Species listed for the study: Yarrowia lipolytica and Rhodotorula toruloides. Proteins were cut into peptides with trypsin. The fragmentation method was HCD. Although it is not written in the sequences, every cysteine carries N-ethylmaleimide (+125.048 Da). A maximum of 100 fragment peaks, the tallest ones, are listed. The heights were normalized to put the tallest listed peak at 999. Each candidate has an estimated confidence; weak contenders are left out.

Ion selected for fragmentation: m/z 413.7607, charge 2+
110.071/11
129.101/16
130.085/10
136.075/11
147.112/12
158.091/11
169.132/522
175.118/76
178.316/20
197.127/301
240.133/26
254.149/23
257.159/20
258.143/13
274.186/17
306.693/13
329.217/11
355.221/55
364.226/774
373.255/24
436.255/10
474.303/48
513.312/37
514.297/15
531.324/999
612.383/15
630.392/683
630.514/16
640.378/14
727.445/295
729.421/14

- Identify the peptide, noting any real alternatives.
  VPVGTVVR (high, 99%)

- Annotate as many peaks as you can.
  158.09: y1-17
169.13: a2
175.12: y1
197.13: b2
240.13: int. VGT-18
254.15: int. PVG
257.16: y2-17
258.14: int. VGT
274.19: y2
306.69: y6-18^2
355.22: y7-18^2
364.23: y7^2
373.26: y3
436.26: b5-18
474.30: y4
513.31: y5-18
514.30: y5-17
531.32: y5
612.38: y6-18
630.39: y6
727.45: y7